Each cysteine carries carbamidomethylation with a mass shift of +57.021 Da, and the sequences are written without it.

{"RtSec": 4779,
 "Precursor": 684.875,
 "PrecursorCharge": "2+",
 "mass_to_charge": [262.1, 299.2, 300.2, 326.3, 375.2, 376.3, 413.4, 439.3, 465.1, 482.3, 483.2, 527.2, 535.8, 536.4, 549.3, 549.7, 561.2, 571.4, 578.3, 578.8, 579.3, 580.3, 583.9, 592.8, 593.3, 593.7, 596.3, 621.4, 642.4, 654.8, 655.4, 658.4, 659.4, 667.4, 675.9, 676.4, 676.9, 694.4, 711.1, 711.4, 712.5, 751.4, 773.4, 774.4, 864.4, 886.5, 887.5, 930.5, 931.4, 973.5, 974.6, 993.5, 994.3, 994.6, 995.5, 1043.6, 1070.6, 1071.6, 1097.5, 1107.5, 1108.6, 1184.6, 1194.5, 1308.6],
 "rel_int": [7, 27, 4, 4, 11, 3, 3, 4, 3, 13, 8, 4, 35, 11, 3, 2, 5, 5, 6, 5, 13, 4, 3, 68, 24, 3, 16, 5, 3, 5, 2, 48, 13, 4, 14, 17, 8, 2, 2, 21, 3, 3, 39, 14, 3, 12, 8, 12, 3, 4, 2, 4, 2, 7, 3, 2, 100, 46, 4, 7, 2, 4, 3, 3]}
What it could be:
  ALNPSLDPSVLSR	firm
Modifications: none; Calculated monoisotopic mass: 1367.7409 Da; Bonds covered: 9 of 12; Source protein: HTH La-type RNA-binding domain-containing protein (AB1Y20_000339, A0AB34K7Y3); Taxon: Prymnesium parvum; Observed mass: 1367.735 Da
Assignments:
262.1,y2
375.2,y3
561.2,y5
658.4,y6
773.4,y7
886.5,y8
973.5,y9
1070.6,y10
535.8,y10++
1184.6,y11
592.8,y11++
299.2,b3
483.2,b5
596.3,b6
711.4,b7
994.6,b10
1107.5,b11
578.3,b6-H2O
579.3,b6-NH3
694.4,b7-NH3
675.9,precursor-H2O++
376.3,y3 iso1
580.3,b6-NH3 iso1
659.4,y6 iso1
712.5,b7 iso1
774.4,y7 iso1
887.5,y8 iso1
974.6,y9 iso1
995.5,b10 iso1
1071.6,y10 iso1
1108.6,b11 iso1

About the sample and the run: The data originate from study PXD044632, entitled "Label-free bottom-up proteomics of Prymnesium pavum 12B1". The sample derives from Prymnesium parvum. Recorded for this sample: strain: 12B1; material: lyophilized cell pellet; extract: tryptic peptides (urea/SDS lysate). Protease used: trypsin. Spectra were recorded on Orbitrap Fusion using CID fragmentation. Expect fragment mass errors of up to 0.5 m/z.